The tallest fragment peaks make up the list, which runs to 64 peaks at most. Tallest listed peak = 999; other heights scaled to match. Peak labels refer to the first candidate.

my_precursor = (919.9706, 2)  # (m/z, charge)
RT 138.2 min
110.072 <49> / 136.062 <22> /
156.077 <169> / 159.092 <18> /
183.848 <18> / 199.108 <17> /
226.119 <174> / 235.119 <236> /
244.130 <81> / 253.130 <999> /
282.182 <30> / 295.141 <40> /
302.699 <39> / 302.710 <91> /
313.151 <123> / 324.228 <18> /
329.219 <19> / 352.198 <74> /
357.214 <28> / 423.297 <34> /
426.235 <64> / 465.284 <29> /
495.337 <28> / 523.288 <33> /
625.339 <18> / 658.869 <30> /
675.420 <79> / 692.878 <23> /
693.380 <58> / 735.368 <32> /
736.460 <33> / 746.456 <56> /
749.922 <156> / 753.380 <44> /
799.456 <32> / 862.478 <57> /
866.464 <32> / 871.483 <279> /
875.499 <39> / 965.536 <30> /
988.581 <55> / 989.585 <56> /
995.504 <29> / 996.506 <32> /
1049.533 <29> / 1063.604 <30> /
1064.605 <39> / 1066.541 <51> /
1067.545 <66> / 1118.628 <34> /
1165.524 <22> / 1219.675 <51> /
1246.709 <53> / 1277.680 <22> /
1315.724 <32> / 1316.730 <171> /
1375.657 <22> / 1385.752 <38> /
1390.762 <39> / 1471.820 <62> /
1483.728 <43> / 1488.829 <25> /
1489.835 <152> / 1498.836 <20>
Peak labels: y1 +H at 156.08, y2 +P at 253.13, y3 +V at 352.20, y4 +L at 465.28, y6 +PI at 675.42, y7 +A at 746.46, y8 +E at 875.50, y9 +L at 988.58, y12 +PTE at 1315.72, b3 +GSV at 244.13, b4 +I at 357.21, y2-H2O at 235.12, y13-H3PO4++ at 692.88, b3-H2O at 226.12, b5-H3PO4 at 426.24, b6-H3PO4 at 523.29, b8-H3PO4 at 753.38, b9-H3PO4 at 866.46, b10-H3PO4 at 995.50, b11-H3PO4 at 1066.54, b15-H3PO4 at 1488.83, a4 at 329.22, int(PT) at 199.11, int(API) at 282.18, int(PIL) at 324.23, int(PILV) at 423.30, immonium H at 110.07, y9 isotope at 989.59, b10-H3PO4 isotope at 996.51, b11-H3PO4 isotope at 1067.55
Top candidate: GSVIS(ph)PTELEAPILVPH (confidence 99%)
PTMs: phosphorylation on S5
Molecular formula: C80H132N19O28P
Mass error: +2.2 ppm
Matched intensity: 58%
Bond coverage: 11 of 16
From protein: Vacuolar protein sorting-associated protein 52 homolog (VPS52, Q8N1B4)
Protein positions: 351-367
Specificity: one end was not made by the enzyme
Residues the ladder does not order: G1-V3, P6-E8, P12-I13

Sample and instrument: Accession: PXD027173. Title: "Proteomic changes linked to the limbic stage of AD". The sample was taken from Homo sapiens. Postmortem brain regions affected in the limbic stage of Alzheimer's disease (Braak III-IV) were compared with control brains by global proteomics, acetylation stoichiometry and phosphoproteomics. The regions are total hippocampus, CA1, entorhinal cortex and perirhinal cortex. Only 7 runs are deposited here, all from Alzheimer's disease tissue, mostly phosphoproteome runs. The sample: material: brain tissue, hippocampal formation; clinical group: Alzheimer's disease (Braak stage III-IV); extract: Fe(III)-IMAC phosphopeptide enrichment. Digested with trypsin. Measured on Q Exactive HF (HCD).